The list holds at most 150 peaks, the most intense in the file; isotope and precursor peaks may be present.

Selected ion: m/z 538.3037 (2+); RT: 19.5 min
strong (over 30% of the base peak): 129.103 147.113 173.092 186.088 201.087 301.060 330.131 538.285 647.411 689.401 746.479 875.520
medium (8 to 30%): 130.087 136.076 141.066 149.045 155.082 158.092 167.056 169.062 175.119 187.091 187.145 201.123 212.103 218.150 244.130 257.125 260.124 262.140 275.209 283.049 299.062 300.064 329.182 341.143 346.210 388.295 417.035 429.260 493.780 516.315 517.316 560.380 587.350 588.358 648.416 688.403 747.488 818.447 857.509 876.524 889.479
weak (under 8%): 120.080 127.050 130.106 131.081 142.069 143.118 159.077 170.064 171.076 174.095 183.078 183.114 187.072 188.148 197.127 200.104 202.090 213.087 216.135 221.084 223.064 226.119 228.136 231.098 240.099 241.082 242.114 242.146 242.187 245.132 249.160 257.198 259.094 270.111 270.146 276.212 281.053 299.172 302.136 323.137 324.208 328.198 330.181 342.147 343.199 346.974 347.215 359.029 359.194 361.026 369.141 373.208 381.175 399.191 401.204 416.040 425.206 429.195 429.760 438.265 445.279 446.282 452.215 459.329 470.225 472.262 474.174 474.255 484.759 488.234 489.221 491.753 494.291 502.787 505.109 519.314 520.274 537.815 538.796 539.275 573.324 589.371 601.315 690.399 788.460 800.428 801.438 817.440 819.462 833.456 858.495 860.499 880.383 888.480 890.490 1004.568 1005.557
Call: AEEVSTAIKK
Reliability: confident
Modifications: none | Formula: C46H82N12O17 | Precursor mass error: +0.7 ppm | Matched intensity: 44% | Backbone bonds with an ion: 9 of 9 | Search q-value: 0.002 | Observed mass: 1074.593 Da | Residues the ladder does not order: none
Assignments: 129.103 [y1-H2O], 130.087 [y1-NH3], 130.106 [y1-H2O M+1], 147.113 [y1], 173.092 [a2], 174.095 [a2 M+1], 183.078 [b2-H2O], 201.087 [b2], 202.090 [b2 M+1], 231.098 [internal EE-CO], 241.082 [internal EE-H2O], 242.114 [internal STA-H2O], 242.187 [internal IK], 257.198 [y2-H2O], 259.094 [internal EE], 260.124 [internal STA], 275.209 [y2], 276.212 [y2 M+1], 302.136 [a3], 324.208 [y6 2+], 330.131 [b3], 359.194 [internal VSTA], 373.208 [internal STAI], 388.295 [y3], 401.204 [a4], 429.195 [b4], 429.260 [y8-H2O 2+], 429.760 [y8-H2O 2+ M+1], 438.265 [y8 2+], 459.329 [y4], 493.780 [y9-H2O 2+], 502.787 [y9 2+], 560.380 [y5], 647.411 [y6], 648.416 [y6 M+1], 746.479 [y7], 747.488 [y7 M+1], 857.509 [y8-H2O], 858.495 [y8-NH3], 875.520 [y8], 876.524 [y8 M+1], 1004.568 [y9]

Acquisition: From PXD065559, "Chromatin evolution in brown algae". The digest was prepared with trypsin. Fragmentation used: HCD.